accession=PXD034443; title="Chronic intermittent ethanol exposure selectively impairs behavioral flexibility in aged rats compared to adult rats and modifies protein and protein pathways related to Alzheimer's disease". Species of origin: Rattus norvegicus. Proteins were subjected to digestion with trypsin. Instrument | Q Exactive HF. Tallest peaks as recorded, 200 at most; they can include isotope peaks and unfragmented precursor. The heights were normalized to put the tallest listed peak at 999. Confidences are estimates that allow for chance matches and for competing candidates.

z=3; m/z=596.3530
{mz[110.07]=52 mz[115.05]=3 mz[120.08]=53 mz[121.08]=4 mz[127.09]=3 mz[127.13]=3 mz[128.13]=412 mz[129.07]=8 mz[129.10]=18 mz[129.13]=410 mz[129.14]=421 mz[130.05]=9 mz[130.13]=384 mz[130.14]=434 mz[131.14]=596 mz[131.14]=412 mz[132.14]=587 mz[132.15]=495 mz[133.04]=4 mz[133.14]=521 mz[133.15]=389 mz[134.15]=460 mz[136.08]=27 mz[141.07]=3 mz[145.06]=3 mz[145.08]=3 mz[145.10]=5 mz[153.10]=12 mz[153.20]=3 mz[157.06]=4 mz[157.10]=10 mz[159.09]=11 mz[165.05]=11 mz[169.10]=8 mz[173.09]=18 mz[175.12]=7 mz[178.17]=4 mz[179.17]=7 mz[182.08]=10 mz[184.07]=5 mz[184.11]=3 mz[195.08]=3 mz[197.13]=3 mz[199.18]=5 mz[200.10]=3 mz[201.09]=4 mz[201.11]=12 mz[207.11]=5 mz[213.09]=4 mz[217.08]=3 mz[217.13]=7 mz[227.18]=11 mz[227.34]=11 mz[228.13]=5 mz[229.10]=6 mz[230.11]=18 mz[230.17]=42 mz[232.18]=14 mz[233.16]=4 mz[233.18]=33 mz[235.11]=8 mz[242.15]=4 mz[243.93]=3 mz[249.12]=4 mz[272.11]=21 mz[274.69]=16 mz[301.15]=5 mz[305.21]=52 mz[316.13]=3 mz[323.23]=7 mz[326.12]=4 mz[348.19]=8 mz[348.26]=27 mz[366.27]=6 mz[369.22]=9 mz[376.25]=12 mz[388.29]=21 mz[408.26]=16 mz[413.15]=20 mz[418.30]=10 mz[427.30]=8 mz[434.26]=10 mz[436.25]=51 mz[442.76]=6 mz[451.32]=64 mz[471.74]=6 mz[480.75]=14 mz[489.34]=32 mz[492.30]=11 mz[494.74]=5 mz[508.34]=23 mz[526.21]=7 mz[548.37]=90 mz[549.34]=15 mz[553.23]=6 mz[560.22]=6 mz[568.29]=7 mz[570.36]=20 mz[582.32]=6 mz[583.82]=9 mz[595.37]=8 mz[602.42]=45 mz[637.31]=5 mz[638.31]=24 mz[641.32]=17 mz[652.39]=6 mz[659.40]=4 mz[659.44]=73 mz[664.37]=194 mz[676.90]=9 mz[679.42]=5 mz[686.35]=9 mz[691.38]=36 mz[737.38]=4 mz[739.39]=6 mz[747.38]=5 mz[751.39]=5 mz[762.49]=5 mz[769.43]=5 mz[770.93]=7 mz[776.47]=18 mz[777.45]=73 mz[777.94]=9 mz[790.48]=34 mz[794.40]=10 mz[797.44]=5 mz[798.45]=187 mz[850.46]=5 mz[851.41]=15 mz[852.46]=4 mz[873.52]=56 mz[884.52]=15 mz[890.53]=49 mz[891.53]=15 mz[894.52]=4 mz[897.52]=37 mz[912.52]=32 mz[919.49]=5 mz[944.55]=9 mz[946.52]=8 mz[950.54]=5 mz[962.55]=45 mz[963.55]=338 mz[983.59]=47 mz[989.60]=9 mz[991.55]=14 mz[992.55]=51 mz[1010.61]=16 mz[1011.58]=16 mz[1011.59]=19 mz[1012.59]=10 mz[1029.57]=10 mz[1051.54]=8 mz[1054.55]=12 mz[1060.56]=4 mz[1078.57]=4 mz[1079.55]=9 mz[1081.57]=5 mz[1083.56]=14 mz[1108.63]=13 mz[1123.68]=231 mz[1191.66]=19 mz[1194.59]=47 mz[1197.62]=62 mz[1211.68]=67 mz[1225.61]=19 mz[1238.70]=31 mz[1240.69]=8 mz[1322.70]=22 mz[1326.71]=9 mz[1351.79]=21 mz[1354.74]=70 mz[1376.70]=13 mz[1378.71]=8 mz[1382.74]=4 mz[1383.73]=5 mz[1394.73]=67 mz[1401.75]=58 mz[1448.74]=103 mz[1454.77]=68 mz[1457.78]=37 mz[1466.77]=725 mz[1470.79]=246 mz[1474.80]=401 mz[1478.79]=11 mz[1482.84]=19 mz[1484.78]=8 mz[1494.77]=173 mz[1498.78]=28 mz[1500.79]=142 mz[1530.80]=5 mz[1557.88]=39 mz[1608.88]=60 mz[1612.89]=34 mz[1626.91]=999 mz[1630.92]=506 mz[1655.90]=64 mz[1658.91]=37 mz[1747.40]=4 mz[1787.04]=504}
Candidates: no reliable match
Precursor neutral mass: 1786.037 Da